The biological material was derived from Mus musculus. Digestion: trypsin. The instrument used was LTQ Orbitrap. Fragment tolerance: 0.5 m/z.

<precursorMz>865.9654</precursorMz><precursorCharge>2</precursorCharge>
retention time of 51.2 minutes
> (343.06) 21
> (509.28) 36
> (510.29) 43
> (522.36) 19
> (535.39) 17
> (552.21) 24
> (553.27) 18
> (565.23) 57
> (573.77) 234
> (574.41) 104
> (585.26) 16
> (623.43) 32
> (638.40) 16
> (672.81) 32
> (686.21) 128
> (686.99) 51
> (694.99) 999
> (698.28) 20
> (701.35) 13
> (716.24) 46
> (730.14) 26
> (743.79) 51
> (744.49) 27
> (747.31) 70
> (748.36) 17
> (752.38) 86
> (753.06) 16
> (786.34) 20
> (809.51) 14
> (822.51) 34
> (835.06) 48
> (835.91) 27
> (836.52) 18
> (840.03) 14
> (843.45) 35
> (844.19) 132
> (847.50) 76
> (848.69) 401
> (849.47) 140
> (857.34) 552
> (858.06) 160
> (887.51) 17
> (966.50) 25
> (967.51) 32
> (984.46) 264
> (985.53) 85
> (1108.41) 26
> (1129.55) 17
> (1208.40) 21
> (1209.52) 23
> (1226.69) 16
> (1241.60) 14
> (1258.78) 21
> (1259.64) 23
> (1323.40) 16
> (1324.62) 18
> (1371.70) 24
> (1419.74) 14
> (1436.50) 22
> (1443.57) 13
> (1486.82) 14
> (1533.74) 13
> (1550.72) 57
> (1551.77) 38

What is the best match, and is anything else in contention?
NLDIER(+6)PTYTNLNR(+6)
Match confidence: confident, 99%

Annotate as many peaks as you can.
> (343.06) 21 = b3
> (509.28) 36 = unknown
> (510.29) 43 = unknown
> (522.36) 19 = unknown
> (535.39) 17 = unknown
> (552.21) 24 = unknown
> (553.27) 18 = unknown
> (565.23) 57 = unknown
> (573.77) 234 = y9(2+)
> (574.41) 104 = unknown
> (585.26) 16 = unknown
> (623.43) 32 = y5
> (638.40) 16 = unknown
> (672.81) 32 = unknown
> (686.21) 128 = y11-H2O(2+) or y11-NH3(2+)
> (686.99) 51 = unknown
> (694.99) 999 = y11(2+)
> (698.28) 20 = unknown
> (701.35) 13 = unknown
> (716.24) 46 = unknown
> (730.14) 26 = b6-NH3
> (743.79) 51 = unknown
> (744.49) 27 = unknown
> (747.31) 70 = b6
> (748.36) 17 = b6 13C
> (752.38) 86 = y12(2+)
> (753.06) 16 = unknown
> (786.34) 20 = y6
> (809.51) 14 = unknown
> (822.51) 34 = unknown
> (835.06) 48 = unknown
> (835.91) 27 = unknown
> (836.52) 18 = unknown
> (840.03) 14 = unknown
> (843.45) 35 = unknown
> (844.19) 132 = b7
> (847.50) 76 = unknown
> (848.69) 401 = unknown
> (849.47) 140 = unknown
> (857.34) 552 = p-H2O(2+)
> (858.06) 160 = unknown
> (887.51) 17 = unknown
> (966.50) 25 = y8-H2O
> (967.51) 32 = y8-NH3
> (984.46) 264 = y8
> (985.53) 85 = y8 13C
> (1108.41) 26 = b9
> (1129.55) 17 = unknown
> (1208.40) 21 = unknown
> (1209.52) 23 = b10
> (1226.69) 16 = unknown
> (1241.60) 14 = unknown
> (1258.78) 21 = unknown
> (1259.64) 23 = unknown
> (1323.40) 16 = unknown
> (1324.62) 18 = unknown
> (1371.70) 24 = y11-NH3
> (1419.74) 14 = unknown
> (1436.50) 22 = b12
> (1443.57) 13 = unknown
> (1486.82) 14 = unknown
> (1533.74) 13 = unknown
> (1550.72) 57 = b13
> (1551.77) 38 = b13 13C

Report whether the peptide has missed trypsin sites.
Count: 0.

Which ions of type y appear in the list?
y5, y6, y8, y9, y11 and y12.

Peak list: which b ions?
b3, b6, b7, b9, b10, b12 and b13.

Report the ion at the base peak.
m/z 694.99: y11(2+), the last 11 residues (IERPTYTNLNR), charge 2+.